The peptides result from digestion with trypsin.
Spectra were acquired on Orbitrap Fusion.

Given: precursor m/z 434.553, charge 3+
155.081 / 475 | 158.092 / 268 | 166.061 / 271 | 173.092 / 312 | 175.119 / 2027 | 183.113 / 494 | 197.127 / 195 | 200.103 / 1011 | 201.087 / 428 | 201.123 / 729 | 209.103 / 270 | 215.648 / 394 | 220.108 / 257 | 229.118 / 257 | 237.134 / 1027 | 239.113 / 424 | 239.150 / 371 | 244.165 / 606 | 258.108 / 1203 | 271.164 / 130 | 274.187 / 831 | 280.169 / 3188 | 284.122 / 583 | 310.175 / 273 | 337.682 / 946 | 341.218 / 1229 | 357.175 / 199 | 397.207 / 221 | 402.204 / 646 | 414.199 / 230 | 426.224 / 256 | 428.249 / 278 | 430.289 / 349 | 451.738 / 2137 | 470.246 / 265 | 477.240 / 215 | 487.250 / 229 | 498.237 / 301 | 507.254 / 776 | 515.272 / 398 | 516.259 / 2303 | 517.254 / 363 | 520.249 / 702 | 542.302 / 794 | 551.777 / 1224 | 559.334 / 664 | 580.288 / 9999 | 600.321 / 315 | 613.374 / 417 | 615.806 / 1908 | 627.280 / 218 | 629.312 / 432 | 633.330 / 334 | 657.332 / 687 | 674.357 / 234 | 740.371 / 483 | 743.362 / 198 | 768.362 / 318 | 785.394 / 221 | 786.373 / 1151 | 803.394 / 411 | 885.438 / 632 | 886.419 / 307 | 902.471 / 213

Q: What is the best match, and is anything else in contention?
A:
1. AAGAEVEDERVR 99%

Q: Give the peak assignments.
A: y1-NH3 = 158.09; internal AE-CO = 173.09; y1 = 175.12; b3 = 200.10; internal AE = 201.09; internal EV-CO = 201.12; y3²⁺ = 215.65; internal EV = 229.12; internal GAE = 258.11; y4-H2O²⁺ = 271.16; y2 = 274.19; y4²⁺ = 280.17; y5²⁺ = 337.68; internal GAEV = 357.18; y6²⁺ = 402.20; y3 = 430.29; y7²⁺ = 451.74; y8-H2O²⁺ = 507.25; y8²⁺ = 516.26; y4-NH3 = 542.30; y9²⁺ = 551.78; y4 = 559.33; y10²⁺ = 580.29; y11²⁺ = 615.81; y5-NH3 = 657.33; y5 = 674.36; y6-H2O = 785.39; y6-NH3 = 786.37; y6 = 803.39; y7-NH3 = 885.44; y7 = 902.47

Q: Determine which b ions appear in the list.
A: b3.

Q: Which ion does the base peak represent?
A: m/z 580.288: y10²⁺, the last 10 residues (GAEVEDERVR), charge 2+.